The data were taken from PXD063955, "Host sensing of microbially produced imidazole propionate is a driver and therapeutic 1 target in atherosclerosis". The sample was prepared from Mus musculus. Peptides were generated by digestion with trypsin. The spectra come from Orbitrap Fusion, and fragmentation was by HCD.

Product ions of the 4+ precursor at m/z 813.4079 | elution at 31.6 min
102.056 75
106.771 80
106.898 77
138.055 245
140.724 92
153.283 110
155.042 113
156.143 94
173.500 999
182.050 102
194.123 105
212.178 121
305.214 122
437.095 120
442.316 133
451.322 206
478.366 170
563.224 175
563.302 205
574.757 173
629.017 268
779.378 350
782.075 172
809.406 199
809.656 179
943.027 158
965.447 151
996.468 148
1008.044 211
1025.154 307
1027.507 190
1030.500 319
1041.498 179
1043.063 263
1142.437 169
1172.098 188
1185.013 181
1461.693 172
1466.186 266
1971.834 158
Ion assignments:
451.32 y1 +K(tmtpro)
442.32 y2++ +K(tmtpro)
943.03 y11++
629.02 y11+++
1043.06 y13++ +AE
563.30 b2 +(tmtpro)-EE
779.38 b4 +SE
965.45 b6 +EG
102.06 imm(E)
305.21 tag ion
Possible peptides:
#1 (tmtpro)-EESEEGNSAESAAEERDQDK(tmtpro)K(tmtpro) (very likely)
Mods: a TMTpro tag on the N-terminus, a TMTpro tag on K20 and a TMTpro tag on K21; Chemical formula: C114[13C]21H219N31[15N]6O54; Cleavages seen: 7 of 20; Protein match: DNA (cytosine-5)-methyltransferase 1 (Dnmt1, P13864); Precursor neutral mass: 3249.602 Da; Residues the ladder does not order: E1-E2, S3-E4, E5-G6, N7-S8, A9-E10, S11-D19